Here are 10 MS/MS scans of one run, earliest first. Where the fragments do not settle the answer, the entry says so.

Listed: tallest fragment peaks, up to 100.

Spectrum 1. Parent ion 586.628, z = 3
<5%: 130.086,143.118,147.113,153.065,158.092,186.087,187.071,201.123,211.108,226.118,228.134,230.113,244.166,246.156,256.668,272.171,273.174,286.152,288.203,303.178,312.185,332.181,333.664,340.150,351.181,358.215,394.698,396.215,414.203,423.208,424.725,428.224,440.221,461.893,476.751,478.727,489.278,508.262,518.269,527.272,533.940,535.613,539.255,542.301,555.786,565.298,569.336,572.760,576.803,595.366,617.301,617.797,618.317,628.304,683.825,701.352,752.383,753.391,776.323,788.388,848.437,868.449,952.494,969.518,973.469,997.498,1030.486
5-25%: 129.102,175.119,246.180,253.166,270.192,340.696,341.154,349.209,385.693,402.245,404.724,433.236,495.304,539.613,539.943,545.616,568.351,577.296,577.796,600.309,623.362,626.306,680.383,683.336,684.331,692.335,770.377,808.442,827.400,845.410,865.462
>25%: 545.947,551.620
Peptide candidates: not identified

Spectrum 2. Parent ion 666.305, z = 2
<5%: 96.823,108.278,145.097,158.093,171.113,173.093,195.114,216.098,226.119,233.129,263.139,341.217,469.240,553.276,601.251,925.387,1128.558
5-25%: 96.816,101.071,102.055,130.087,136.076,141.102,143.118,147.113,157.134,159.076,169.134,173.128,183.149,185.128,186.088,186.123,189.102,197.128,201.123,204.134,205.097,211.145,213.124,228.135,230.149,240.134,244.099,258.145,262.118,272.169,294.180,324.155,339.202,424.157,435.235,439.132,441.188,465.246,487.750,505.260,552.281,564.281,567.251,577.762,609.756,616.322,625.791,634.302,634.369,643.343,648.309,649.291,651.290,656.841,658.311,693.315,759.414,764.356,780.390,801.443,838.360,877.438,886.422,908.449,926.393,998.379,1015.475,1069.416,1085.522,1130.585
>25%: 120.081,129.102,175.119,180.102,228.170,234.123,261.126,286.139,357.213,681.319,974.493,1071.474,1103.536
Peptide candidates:
- LM(+15.99)M(+31.99)QVESGNFK (prob. 0.90)
Labelled peaks: y1 (147.113), y2 (294.180), y4 (465.246), y5 (552.281), y6 (681.319), y7 (780.390), y8 (908.449), y9 (1071.474), y10^2 (609.756), b2 (261.126), b3 (424.157), b5 (651.290), y1-H2O (129.102), y1-NH3 (130.087), y10-CH4SO^2 (577.762), y10-NH3^2 (601.251), b2-CH4SO (197.128), a2 (233.129), prec-CH4SO^2 (634.302), imm(Q) (101.071), imm(E) (102.055), imm(F) (120.081)

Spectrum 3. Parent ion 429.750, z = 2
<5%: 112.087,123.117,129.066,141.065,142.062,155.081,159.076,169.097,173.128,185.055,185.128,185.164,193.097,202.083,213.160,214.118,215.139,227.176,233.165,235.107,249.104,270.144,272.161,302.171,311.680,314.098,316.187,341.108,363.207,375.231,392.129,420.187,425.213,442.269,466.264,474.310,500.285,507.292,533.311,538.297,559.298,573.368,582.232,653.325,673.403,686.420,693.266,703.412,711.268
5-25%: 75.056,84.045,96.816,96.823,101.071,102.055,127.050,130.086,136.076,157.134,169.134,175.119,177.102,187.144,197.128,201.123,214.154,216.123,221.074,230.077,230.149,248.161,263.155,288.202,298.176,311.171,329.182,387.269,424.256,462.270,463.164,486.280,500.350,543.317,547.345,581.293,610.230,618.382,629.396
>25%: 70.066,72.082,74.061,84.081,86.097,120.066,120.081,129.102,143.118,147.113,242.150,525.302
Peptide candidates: no peptide assigned

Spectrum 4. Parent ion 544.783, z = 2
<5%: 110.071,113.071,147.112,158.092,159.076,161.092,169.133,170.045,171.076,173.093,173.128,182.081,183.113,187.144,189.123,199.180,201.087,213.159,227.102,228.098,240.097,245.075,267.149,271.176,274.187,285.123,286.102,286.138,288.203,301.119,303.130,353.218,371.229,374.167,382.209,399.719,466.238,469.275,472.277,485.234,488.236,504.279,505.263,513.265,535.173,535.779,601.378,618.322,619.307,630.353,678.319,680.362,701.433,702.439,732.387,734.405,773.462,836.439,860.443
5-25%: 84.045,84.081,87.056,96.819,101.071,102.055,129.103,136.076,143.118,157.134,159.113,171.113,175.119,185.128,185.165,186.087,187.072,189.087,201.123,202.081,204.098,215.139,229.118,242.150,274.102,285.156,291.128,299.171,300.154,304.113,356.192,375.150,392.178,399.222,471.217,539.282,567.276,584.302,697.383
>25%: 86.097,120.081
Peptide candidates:
- LDAVNAITSNA (prob. 0.99)
Labelled peaks: y2 (204.098), y3 (291.128), y4 (392.178), y5 (505.263), y9 (860.443), b2 (229.118), b3 (300.154), b4 (399.222), b5 (513.265), b6 (584.302), b7 (697.383), y2-H2O (186.087), y2-NH3 (187.072), y3-NH3 (274.102), y4-H2O (374.167), y4-NH3 (375.150), y5-NH3 (488.236), b6-NH3 (567.276), b7-NH3 (680.362), a2 (201.123), a4 (371.229), prec-H2O^2 (535.779), internal AVN (285.156), internal DAV (286.138), internal NAI (299.171), internal TSN (303.130), internal AVNA (356.192), imm(L/I) (86.097), imm(N) (87.056)

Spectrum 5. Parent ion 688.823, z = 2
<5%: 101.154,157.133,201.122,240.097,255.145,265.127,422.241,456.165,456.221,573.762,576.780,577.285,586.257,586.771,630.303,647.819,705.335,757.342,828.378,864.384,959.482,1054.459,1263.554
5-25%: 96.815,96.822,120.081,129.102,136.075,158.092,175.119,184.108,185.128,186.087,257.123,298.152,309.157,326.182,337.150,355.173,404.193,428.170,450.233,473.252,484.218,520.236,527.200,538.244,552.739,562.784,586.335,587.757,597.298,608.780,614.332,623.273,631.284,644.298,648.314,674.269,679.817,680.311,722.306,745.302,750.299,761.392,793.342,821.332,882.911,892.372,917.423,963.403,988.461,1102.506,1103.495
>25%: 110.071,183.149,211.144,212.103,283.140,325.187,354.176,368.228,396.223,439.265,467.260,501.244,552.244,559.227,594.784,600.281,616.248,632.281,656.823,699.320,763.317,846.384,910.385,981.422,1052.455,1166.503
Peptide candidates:
- LPNAAFFGGM(+15.99)GHAA (prob. 0.99)
Labelled peaks: y3 (298.152), y4 (355.173), y6 (559.227), y7 (616.248), y8 (763.317), y9 (910.385), y10 (981.422), y11 (1052.455), y12 (1166.503), y13 (1263.554), y13^2 (632.281), b2 (211.144), b3 (325.187), b4 (396.223), b5 (467.260), b6 (614.332), b7 (761.392), b12^2 (608.780), b13^2 (644.298), y8-CH4SO (699.320), y9-CH4SO (846.384), y10-CH4SO (917.423), y11-CH4SO (988.461), y12-CH4SO (1102.506), y13-CH4SO^2 (600.281), b5-NH3 (450.233), b6-NH3 (597.298), a2 (183.149), a4 (368.228), a5 (439.265), a6 (586.335), prec-CH4SO^2 (656.823), prec-H2O^2 (679.817), prec-NH3^2 (680.311), internal NA-CO (158.092), internal PN-CO (184.108), internal NA (186.087), internal PN (212.103), internal NAA (257.123), internal PNA (283.140), internal PNAA (354.176), internal NAAF (404.193), internal PNAAF (501.244), internal PNAAFF (648.314), imm(H) (110.071), imm(F) (120.081)

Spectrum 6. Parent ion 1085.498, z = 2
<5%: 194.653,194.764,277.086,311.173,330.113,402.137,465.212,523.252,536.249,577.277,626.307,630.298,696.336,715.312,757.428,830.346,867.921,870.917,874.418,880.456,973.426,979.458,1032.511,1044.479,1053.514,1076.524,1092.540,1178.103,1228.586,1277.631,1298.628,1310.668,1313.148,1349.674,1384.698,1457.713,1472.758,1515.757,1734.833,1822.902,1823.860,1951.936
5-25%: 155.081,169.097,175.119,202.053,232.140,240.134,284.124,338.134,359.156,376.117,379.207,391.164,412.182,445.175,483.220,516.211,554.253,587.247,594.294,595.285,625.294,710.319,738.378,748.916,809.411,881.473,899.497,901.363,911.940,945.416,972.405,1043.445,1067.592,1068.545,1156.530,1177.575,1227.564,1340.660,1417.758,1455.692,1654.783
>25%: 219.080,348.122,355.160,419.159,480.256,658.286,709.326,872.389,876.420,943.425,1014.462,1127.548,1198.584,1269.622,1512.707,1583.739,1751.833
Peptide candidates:
- AM(+15.99)EAPAAGDAAALAAYNN(+0.98)TFGR (prob. 0.70)
- AM(+15.99)EAPAAGDAAALAAYN(+0.98)NTFGR (prob. 0.30)
Labelled peaks under the best match: y1 (175.119), y2 (232.140), y3 (379.207), y4 (480.256), y5 (595.285), y6 (709.326), y7 (872.389), y8 (943.425), y9 (1014.462), y10 (1127.548), y11 (1198.584), y12 (1269.622), y13 (1340.660), y14 (1455.692), y15 (1512.707), y16 (1583.739), y17 (1654.783), y18 (1751.833), y18^2 (876.420), y19^2 (911.940), b2 (219.080), b3 (348.122), b4 (419.159), b5 (516.211), b6 (587.247), b7 (658.286), b8 (715.312), b10 (901.363), b11 (972.405), b12 (1043.445), b13 (1156.530), b14 (1227.564), y5-H2O (577.277), y12-H2O^2 (626.307), b2-CH4SO (155.081), b3-CH4SO (284.124), b3-H2O (330.113), b4-CH4SO (355.160), b6-CH4SO (523.252), a4 (391.164), internal AP (169.097), internal APA (240.134), internal M(+15.99)E (277.086), internal APAA (311.173), internal PAAGD (412.182), internal M(+15.99)EAP (445.175), internal PAAGDA (483.220)

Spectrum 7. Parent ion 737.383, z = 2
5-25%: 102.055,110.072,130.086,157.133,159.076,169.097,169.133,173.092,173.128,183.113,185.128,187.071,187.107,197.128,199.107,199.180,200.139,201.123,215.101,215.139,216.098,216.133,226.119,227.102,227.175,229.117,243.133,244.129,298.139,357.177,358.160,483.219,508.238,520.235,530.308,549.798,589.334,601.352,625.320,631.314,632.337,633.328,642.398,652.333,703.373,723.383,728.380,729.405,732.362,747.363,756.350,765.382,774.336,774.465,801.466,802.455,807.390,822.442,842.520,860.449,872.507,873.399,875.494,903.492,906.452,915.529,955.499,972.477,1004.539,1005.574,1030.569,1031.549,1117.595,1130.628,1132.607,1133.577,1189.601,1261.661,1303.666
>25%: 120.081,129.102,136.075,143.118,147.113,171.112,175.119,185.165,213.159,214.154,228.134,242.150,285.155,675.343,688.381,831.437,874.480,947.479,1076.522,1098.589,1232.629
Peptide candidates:
- GLNLESLNIETN(+0.98)R (prob. 0.90)
Labelled peaks: y1 (175.119), y4 (520.235), y6 (747.363), y7 (860.449), y8 (947.479), y9 (1076.522), y10 (1189.601), y11^2 (652.333), b2 (171.112), b3 (285.155), a2 (143.118), prec-H2O^2 (728.380), internal NLE (357.177), imm(E) (102.055)

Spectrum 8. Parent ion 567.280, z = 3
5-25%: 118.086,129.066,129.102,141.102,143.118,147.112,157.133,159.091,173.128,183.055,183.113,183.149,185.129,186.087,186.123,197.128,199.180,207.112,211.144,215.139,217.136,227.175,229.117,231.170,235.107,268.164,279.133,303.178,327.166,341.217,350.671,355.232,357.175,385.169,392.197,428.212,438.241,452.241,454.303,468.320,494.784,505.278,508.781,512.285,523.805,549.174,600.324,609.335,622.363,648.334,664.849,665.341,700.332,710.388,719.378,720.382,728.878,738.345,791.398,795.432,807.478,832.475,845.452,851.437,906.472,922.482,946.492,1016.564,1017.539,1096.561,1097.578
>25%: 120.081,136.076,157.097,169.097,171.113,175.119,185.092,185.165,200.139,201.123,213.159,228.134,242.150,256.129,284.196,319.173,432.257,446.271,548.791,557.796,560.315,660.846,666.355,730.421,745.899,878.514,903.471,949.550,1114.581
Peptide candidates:
- DLQAWYAGQGYSLAR via the M+1 peak (prob. 0.98)
Labelled peaks: y1 (175.119), y4 (446.271), y5 (609.335), y6 (666.355), y8 (851.437), y9 (922.482), b2 (229.117), b3 (357.175), b4 (428.212), a2 (201.123), imm(Y) (136.076), imm(W) (159.091)

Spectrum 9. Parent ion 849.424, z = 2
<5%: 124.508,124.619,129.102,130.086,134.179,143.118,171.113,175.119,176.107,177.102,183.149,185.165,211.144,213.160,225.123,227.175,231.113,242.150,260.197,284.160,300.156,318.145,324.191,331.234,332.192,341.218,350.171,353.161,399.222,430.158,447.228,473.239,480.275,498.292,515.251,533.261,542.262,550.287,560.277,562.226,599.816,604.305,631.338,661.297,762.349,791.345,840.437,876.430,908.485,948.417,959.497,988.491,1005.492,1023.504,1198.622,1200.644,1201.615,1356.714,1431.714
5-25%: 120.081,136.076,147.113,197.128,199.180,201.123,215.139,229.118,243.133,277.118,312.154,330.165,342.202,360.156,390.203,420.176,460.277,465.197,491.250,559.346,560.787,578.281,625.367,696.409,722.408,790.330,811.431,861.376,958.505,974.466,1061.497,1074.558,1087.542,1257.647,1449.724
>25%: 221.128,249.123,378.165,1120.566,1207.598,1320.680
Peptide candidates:
- TFELSPS(+27.99)WYVEALK (prob. 0.90)
Labelled peaks: y1 (147.113), y2 (260.197), y3 (331.234), y4 (460.277), y5 (559.346), y6 (722.408), y7 (908.485), y9 (1120.566), y9^2 (560.787), y10 (1207.598), y10^2 (604.305), y11 (1320.680), y12 (1449.724), b2 (249.123), b3 (378.165), b4 (491.250), b5 (578.281), y1-H2O (129.102), y1-NH3 (130.086), y12-H2O (1431.714), b2-H2O (231.113), b3-H2O (360.156), b4-H2O (473.239), b5-H2O (560.277), a2 (221.128), a3 (350.171), a5 (550.287), internal LS (201.123), internal EL-CO (215.139), internal EL-H2O (225.123), internal VE (229.118), internal EL (243.133), internal FE (277.118), internal VEA (300.156), internal ELS-H2O (312.154), internal ELS (330.165), internal FEL (390.203), internal PS(+27.99)WY (562.226), internal PS(+27.99)WYV (661.297), imm(F) (120.081), imm(Y) (136.076)

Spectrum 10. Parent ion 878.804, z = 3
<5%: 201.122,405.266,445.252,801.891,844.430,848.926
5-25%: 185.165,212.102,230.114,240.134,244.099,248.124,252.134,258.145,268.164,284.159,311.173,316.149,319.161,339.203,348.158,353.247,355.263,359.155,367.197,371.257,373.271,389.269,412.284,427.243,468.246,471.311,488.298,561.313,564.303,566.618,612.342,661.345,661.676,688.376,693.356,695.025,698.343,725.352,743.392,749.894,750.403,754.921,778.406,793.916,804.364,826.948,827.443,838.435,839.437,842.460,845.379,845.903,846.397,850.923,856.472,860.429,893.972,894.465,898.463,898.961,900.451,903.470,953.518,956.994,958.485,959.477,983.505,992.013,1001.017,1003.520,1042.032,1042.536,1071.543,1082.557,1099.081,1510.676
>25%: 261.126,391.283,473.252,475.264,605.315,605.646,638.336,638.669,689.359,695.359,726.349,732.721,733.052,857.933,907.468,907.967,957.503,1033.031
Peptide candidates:
- LM(+15.99)SPEAEAILKDAISEVVSTLVASAA via the M+3 peak (prob. 0.90)
Labelled peaks: y3 (248.124), y4 (319.161), b2 (261.126), b3 (348.158), b8 (845.379), b10 (1071.543), b13^2 (693.356), b14^2 (749.894), b16^2 (857.933), b17^2 (907.468), b18^2 (956.994), y3-H2O (230.114), b3-CH4SO (284.159), b16-H2O^2 (848.926), b17-H2O^2 (898.463), b17-NH3^2 (898.961), b19-NH3^2 (992.013), b20-H2O^2 (1042.032), b20-NH3^2 (1042.536), b21-NH3^2 (1099.081), internal VAS-H2O (240.134), internal VAS (258.145), internal SEV (316.149), b17^2+i (907.967), b18^2+i (957.503)

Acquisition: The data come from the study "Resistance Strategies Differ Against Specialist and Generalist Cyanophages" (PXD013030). Experimental condition: organism: Synechococcus; treatment: cyanophage infection. The digestion used trypsin. MS/MS on Q Exactive, fragmentation by HCD.